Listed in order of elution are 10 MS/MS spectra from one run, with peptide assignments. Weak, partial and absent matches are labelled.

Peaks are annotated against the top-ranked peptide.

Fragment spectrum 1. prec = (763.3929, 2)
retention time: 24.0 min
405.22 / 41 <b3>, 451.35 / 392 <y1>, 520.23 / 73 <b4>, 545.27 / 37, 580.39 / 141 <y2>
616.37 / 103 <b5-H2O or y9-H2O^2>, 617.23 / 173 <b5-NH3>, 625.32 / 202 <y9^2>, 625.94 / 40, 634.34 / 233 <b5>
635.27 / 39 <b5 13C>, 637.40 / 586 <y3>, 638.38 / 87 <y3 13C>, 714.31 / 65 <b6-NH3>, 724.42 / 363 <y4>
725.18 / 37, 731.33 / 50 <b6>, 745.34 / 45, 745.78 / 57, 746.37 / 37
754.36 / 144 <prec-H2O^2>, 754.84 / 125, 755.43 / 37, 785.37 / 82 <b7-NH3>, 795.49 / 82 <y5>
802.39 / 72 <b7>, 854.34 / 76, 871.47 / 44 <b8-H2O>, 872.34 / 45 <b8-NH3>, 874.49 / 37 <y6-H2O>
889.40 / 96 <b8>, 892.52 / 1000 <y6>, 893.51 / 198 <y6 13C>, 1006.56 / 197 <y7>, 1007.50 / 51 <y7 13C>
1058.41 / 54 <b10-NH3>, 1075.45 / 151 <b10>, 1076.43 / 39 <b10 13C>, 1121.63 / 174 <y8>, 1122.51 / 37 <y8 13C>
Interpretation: YLQDNPASGEK[+304.2071], 0.99
Mass error: -2.1 ppm
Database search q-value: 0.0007
Source protein: Lanosterol 14-alpha demethylase (CYP51A1, Q16850)

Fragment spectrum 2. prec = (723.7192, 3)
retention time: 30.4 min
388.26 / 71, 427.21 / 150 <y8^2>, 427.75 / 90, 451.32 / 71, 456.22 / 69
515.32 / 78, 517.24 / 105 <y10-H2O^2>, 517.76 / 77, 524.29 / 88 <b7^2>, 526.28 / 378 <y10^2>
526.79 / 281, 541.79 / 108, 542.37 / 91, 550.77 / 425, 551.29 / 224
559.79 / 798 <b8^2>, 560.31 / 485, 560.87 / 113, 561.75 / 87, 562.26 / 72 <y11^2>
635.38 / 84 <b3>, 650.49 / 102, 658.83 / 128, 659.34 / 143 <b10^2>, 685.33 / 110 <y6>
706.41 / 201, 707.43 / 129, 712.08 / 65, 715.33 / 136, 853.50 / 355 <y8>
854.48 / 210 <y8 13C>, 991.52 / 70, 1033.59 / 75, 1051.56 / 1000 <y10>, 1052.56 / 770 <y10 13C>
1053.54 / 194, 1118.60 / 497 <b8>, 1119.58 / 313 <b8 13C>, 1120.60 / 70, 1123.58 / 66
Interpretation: SDK[+304.2071]SPDLAPTPAPQSTPR, 0.90
Mass error: -1.9 ppm
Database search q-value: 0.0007
Source protein: Eukaryotic translation initiation factor 2A (EIF2A, Q9BY44)

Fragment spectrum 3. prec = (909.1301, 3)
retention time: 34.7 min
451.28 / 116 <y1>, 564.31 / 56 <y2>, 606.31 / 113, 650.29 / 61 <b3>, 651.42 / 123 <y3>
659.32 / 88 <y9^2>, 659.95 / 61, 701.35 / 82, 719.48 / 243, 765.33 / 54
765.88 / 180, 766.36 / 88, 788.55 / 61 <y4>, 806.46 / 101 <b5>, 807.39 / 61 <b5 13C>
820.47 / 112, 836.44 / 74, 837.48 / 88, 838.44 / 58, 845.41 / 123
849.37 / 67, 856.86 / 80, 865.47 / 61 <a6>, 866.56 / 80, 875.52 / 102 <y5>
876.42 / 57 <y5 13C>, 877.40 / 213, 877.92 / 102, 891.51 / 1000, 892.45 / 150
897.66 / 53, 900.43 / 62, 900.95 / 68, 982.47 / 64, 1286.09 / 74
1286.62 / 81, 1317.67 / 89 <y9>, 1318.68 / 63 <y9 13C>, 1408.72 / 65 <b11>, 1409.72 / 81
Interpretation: [+304.2071]-EESGVSVSNSQPTN[+0.9840]ESHSIK[+304.2071], 0.40 or [+304.2071]-EESGVSVSN[+0.9840]SQPTNESHSIK[+304.2071], 0.20
Localization is not certain.

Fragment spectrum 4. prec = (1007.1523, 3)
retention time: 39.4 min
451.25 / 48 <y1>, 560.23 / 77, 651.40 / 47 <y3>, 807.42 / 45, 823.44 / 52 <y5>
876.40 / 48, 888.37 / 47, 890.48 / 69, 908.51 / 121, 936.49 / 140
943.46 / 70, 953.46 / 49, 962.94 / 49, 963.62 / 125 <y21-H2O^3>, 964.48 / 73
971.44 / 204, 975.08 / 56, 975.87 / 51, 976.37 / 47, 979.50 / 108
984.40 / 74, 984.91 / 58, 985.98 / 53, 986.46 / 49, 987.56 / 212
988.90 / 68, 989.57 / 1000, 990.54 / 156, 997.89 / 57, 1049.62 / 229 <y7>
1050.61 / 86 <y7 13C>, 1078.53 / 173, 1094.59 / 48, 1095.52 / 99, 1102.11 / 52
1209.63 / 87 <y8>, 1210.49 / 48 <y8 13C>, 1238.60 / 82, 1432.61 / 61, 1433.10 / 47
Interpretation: LSTSQDAAC[+57.0215]K[+304.2071]DAEEC[+57.0215]PETAEAK[+304.2071], 0.60

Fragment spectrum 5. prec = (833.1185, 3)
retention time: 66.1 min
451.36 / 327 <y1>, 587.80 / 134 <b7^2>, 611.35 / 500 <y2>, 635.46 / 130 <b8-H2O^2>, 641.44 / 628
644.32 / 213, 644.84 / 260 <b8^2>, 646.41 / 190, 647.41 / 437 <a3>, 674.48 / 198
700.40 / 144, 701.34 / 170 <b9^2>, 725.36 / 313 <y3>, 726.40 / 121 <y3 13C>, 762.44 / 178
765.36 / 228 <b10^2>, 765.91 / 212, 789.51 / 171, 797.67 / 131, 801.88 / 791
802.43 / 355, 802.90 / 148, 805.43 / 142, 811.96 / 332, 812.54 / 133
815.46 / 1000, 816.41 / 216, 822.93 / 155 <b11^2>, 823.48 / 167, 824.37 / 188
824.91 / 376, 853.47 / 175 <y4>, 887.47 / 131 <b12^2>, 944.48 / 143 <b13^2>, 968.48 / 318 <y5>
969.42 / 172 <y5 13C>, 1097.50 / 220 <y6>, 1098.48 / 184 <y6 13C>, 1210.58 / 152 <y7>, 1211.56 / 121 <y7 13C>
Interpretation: K[+304.2071]LEEEQIILEDQNC[+57.0215]K[+304.2071], 0.80 or [+304.2071]-KLEEEQIILEDQNC[+57.0215]K[+304.2071], 0.15
Localization is not certain.
Source protein: Myosin-9 (MYH9, P35579)

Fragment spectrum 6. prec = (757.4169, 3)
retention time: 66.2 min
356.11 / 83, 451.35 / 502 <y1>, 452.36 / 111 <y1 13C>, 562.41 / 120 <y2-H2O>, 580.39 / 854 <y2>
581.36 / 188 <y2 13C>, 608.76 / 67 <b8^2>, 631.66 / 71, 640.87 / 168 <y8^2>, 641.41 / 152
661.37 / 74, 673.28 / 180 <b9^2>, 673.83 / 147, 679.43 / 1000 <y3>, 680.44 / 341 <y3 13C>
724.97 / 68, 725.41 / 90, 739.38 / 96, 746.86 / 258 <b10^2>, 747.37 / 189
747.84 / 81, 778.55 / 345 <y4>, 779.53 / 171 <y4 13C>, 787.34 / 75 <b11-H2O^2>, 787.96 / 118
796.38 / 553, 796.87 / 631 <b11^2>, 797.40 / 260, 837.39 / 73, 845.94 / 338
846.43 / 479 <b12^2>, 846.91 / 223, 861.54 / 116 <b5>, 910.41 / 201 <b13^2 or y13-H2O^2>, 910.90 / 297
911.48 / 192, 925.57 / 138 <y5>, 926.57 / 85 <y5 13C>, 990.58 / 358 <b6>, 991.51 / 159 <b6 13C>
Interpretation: K[+304.2071]VEEAEPEEFVVEK[+304.2071], 0.90 or [+304.2071]-KVEEAEPEEFVVEK[+304.2071], 0.05
Localization is not certain.
Mass error: -2.2 ppm
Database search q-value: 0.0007
Source protein: Chromobox protein homolog 3 (CBX3, Q13185)

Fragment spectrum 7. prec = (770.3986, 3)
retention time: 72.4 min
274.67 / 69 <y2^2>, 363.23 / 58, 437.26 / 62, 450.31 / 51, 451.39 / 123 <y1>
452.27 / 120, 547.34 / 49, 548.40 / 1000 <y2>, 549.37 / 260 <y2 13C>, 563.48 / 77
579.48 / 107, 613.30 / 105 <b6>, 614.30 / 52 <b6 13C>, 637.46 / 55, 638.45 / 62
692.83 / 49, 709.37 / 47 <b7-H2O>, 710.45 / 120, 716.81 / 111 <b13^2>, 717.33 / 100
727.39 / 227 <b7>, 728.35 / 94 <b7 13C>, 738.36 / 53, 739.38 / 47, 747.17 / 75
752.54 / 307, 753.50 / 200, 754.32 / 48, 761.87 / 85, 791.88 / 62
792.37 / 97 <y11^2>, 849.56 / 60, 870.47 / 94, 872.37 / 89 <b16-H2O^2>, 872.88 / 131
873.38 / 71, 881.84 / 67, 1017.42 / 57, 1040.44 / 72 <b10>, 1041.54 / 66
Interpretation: IEVGDVNPSETQYISEPK[+304.2071], 0.85
Mass error: -0.8 ppm
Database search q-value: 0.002
Source protein: Ubiquitin carboxyl-terminal hydrolase 48 (USP48, Q86UV5)

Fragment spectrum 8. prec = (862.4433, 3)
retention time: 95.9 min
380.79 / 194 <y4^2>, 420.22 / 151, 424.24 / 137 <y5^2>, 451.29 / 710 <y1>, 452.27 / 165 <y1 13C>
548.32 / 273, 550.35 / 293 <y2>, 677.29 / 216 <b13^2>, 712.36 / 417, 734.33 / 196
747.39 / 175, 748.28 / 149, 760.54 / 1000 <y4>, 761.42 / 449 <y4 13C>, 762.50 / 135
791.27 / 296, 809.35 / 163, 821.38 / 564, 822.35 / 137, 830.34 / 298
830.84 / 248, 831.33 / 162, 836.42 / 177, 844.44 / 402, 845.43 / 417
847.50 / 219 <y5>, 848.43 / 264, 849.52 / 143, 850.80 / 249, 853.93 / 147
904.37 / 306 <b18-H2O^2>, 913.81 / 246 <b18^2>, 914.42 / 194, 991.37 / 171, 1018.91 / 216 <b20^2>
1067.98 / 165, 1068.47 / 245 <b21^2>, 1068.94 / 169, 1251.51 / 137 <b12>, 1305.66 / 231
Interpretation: TDAVLM[+15.9949]TSDDSVTGSELSPLVK[+304.2071], 0.90
Mass error: -1.3 ppm
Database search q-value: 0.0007
Source protein: Histone-lysine N-methyltransferase SETD2 (SETD2, Q9BYW2)

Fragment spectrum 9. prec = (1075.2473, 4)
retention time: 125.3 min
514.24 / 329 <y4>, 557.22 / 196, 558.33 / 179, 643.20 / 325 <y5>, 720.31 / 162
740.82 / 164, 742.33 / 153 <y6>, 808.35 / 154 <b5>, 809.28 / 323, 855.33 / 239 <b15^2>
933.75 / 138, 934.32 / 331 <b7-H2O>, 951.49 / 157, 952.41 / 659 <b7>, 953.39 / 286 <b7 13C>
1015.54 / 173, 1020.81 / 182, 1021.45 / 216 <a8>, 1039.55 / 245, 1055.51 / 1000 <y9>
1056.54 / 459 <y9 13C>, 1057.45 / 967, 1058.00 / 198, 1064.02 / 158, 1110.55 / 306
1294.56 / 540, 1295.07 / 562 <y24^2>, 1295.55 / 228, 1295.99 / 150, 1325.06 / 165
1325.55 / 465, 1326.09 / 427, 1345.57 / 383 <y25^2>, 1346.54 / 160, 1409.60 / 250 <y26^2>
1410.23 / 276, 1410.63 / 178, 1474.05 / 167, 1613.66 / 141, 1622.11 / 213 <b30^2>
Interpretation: [+304.2071]-GDSEDGSPSGTNAETPSGDDFSLSLADTNLPSEVEPELR via the M+1 peak, 0.55

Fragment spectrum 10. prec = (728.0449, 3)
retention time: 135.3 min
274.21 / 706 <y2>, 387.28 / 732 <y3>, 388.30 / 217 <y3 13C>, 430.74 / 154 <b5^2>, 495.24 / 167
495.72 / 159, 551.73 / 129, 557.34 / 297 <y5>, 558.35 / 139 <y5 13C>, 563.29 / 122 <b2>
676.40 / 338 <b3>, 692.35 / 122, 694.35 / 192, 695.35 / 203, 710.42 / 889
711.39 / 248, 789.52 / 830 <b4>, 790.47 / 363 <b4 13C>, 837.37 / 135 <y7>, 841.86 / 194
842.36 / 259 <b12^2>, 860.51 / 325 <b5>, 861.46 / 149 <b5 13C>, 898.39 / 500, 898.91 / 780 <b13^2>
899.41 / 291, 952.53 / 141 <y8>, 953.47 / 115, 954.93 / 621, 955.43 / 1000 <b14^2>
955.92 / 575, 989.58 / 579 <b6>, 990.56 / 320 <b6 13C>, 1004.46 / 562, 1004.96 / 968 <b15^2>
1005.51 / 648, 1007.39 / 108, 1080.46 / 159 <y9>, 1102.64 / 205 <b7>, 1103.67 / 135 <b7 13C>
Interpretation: [+304.2071]-EELIAELQDC[+47.9847]EGLIVR, 0.85
Mass error: -1.4 ppm
Source protein: D-3-phosphoglycerate dehydrogenase (PHGDH, O43175)

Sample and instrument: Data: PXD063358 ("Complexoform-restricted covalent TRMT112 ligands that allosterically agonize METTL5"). Material from Homo sapiens was analysed. Sample conditions: strain: Ramos; material: cells; extract: streptavidin enrichment of probe-labelled proteins (protein-directed ABPP); method: TMT multiplex, MS3, Orbitrap; multiplexed conditions: DMSO or competitors FWG-1A, FWG-1B, FWG-2A, FWG-2B (50 µM, 3 h) followed by alkyne probes FWG-3A, FWG-3B, FWG-4A, FWG-4B (10 µM, 1 h); fraction: 04. Protease used: trypsin. The spectra were recorded with CID fragmentation. Low-resolution MS/MS; allow 0.5 m/z on fragment masses.